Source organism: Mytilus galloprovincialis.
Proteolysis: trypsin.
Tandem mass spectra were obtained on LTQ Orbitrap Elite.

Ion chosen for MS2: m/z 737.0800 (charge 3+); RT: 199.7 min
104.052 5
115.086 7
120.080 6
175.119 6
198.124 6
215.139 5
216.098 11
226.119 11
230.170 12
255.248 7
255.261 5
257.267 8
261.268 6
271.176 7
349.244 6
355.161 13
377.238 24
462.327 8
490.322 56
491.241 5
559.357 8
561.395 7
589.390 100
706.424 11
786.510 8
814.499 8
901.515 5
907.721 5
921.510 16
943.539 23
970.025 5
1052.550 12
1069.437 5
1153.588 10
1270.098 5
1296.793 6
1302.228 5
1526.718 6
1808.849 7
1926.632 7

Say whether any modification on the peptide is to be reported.
Yes, modified as follows: a TMT 6/10/11-plex tag on the N-terminus.

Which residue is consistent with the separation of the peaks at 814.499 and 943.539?
Gap: 129.040 | Match: glutamate (E) | Residue mass: 129.043

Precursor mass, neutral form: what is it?
The neutral mass is 2208.218 Da, from (m/z − 1.00728) × 3.

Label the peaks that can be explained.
[(175.12, "y1"), (559.36, "y5"), (706.42, "y6"), (921.51, "y8"), (1052.55, "y9"), (1153.59, "y10"), (377.24, "b1"), (490.32, "b2"), (589.39, "b3"), (814.50, "b5"), (943.54, "b6"), (271.18, "y2-NH3"), (349.24, "a1"), (462.33, "a2"), (561.40, "a3"), (786.51, "a5"), (198.12, "PQ-CO internal"), (215.14, "LT internal"), (216.10, "SQ internal"), (226.12, "PQ internal"), (355.16, "PQE internal"), (104.05, "imm M"), (120.08, "imm F"), (230.17, "tag ion")]

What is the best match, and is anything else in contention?
[+229.1629]-FLVPQELTMSQFASIIR (0.99)

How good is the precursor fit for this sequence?
The m/z should be 737.0799 in theory, so the error is +0.1 ppm.